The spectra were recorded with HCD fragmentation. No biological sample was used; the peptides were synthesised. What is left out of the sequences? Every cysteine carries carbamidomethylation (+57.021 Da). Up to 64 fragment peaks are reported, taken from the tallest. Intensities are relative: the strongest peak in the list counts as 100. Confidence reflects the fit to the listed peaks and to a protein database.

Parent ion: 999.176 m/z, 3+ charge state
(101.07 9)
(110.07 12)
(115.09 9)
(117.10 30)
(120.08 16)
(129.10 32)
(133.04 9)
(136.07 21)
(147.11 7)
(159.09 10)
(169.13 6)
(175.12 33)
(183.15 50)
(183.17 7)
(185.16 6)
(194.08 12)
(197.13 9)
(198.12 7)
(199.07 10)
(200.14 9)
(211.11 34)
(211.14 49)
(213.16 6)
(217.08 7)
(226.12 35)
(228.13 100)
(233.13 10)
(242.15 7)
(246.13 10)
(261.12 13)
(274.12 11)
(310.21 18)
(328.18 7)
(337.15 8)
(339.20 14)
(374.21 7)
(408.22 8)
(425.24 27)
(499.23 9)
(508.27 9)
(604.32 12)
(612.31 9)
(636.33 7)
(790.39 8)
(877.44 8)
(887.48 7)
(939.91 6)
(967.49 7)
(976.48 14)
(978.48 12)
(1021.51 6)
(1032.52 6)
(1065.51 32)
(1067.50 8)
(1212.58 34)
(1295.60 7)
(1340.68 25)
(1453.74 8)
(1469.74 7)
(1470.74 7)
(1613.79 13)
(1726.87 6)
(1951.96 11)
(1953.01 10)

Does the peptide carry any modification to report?
No.

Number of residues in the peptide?
Its length is 25 residues.

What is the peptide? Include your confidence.
VQYPLVDTQPQLCLKFSTSWGSWVR (prob. 99%)

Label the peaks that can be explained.
101.07 [immonium Q], 120.08 [immonium F], 133.04 [immonium C(cam)], 136.07 [immonium Y], 159.09 [immonium W], 175.12 [y1+], 183.15 [internal PL-CO], 185.16 [internal LV-CO], 198.12 [internal QP-CO], 199.07 [internal DT-H2O], 200.14 [a2+], 211.11 [b2-NH3+], 211.14 [internal PL], 213.16 [internal LV], 217.08 [internal DT], 226.12 [internal QP], 228.13 [b2+], 233.13 [internal YP-CO], 242.15 [internal QL], 246.13 [internal LC-CO], 261.12 [internal YP], 274.12 [internal LC], 310.21 [internal PLV], 328.18 [internal LVD], 339.20 [internal PQL], 374.21 [internal YPL], 425.24 [internal PLVD], 604.32 [y5+], 612.31 [internal PQLCL], 790.39 [y6+], 877.44 [y7+], 967.49 [y16-H2O++], 976.48 [y16++], 978.48 [y8+], 1065.51 [y9+], 1212.58 [y10+], 1340.68 [y11+], 1453.74 [y12+], 1613.79 [y13+], 1726.87 [y14+], 1951.96 [y16+]

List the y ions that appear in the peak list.
y1, y5, y6, y7, y8, y9, y10, y11, y12, y13, y14 and y16.

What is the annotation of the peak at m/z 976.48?
The ion y16++ accounts for m/z 976.48: the last 16 residues (PQLCLKFSTSWGSWVR), charge 2+.

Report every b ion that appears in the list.
b2.

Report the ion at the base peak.
Assignment for m/z 228.13: b2+, i.e. the first 2 residues (VQ), charge 1+.